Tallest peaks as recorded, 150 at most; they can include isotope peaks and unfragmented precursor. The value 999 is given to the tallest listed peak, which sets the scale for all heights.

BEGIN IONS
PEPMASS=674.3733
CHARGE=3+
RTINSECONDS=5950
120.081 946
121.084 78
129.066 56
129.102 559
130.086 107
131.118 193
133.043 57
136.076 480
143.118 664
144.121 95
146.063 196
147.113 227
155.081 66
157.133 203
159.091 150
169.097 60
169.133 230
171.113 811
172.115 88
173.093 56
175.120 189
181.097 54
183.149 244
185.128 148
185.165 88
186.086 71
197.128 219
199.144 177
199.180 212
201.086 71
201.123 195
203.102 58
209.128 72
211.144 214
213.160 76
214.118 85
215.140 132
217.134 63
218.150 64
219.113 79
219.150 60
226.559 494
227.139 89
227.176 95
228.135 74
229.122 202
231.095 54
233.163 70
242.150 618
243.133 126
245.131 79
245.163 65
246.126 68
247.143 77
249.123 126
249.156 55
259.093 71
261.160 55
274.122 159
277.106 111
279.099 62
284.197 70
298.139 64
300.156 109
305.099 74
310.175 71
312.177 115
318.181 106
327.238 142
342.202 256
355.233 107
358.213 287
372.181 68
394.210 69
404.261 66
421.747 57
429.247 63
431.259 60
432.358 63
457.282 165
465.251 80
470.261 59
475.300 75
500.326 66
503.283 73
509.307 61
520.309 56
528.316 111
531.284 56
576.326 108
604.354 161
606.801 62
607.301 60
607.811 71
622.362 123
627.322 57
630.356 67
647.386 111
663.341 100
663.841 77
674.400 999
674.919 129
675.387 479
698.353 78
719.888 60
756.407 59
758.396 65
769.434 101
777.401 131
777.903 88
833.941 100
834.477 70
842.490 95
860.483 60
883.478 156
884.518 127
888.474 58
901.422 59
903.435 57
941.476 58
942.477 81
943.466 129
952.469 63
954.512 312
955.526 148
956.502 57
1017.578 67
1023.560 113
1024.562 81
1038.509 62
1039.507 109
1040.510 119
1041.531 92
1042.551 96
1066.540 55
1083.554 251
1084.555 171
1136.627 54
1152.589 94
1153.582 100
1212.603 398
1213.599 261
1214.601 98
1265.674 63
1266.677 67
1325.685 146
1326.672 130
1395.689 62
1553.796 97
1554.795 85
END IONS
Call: LGALIDLLEEANFFATKR - confident
Modifications: none
Chemical formula: C93H149N23O27
Theoretical neutral mass: 2020.0993 Da
Precursor error: -0.6 ppm
Matched intensity: 34%
Protein match: endopeptidase La (Ferpe_1974, H9UES9)
Position in protein: 491-508
Species: Fervidobacterium pennivorans
Precursor neutral mass: 2020.098 Da
Residues the ladder does not order: L1-G2, T16-K17
Identified fragments:
| m/z | ion |
|---|---|
| 175.120 | y(1) |
| 404.261 | y(3) |
| 475.300 | y(4) |
| 622.362 | y(5) |
| 769.434 | y(6) |
| 883.478 | y(7) |
| 954.512 | y(8) |
| 1083.554 | y(9) |
| 1212.603 | y(10) |
| 606.801 | y(10)++ |
| 1325.685 | y(11) |
| 663.341 | y(11)++ |
| 719.888 | y(12)++ |
| 1553.796 | y(13) |
| 777.401 | y(13)++ |
| 833.941 | y(14)++ |
| 171.113 | b(2) |
| 242.150 | b(3) |
| 355.233 | b(4) |
| 604.354 | y(5)-H2O |
| 1066.540 | y(9)-NH3 |
| 143.118 | a(2) |
| 327.238 | a(4) |
| 342.202 | LID internal |
| 120.081 | Imm-F |
| 121.084 | Imm-F 13C |
| 144.121 | a(2) 13C |
| 172.115 | b(2) 13C |
| 607.301 | y(10)++ 13C |
| 663.841 | y(11)++ 13C |
| 777.903 | y(13)++ 13C |
| 1084.555 | y(9) 13C |
| 1213.599 | y(10) 13C |
| 1214.601 | y(10) 13C2 |
| 1554.795 | y(13) 13C |

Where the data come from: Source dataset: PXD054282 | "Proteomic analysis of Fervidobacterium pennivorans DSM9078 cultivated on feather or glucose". Derived from Fervidobacterium pennivorans DSM 9078. Sample details: strain: DSM 9078; genome: CP003260. Digestion was done with trypsin. Data acquired on Orbitrap Exploris 480.